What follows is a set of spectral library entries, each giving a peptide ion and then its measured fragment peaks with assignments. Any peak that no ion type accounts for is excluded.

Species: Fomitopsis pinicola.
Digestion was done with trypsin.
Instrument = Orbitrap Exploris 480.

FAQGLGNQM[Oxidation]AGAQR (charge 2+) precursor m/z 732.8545
120.081 98% <immonium F>
175.119 22% <y1>
186.088 18% <internal QG>
191.118 34% <a2>
200.104 16% <internal AQ>
219.112 19% <b2>
257.125 15% <internal AQG>
303.177 17% <y2>
347.172 26% <b3>
404.195 29% <b4>
431.237 31% <y4>
502.276 45% <y5>
649.317 25% <y6>
777.368 19% <y7>
891.405 19% <y8>
948.437 100% <y9>
1054.543 59% <y11-CH4SO>
1061.510 18% <y10>
1118.542 55% <y11>
Assignment confidence: secure, 99%

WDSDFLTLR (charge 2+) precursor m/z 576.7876
120.081 28% <immonium F>
159.091 100% <immonium W>
175.119 39% <y1>
389.251 28% <y3>
502.338 28% <y4>
649.407 45% <y5>
764.436 22% <y6>
833.471 14% <y7-H2O>
851.470 72% <y7>
966.481 70% <y8>
Assignment confidence: secure, 99%

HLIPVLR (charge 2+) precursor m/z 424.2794
175.119 61% <y1>
223.157 73% <a2>
251.151 100% <b2>
484.325 54% <y4>
597.410 86% <y5>
710.495 57% <y6>
Assignment confidence: secure, 99%

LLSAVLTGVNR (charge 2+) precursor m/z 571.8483
175.119 57% <y1>
199.181 51% <a2>
227.177 25% <b2>
258.144 18% <internal SAV>
546.299 31% <y5>
659.381 45% <y6>
758.455 33% <y7>
829.497 19% <y8>
916.520 100% <y9>
Assignment confidence: secure, 99%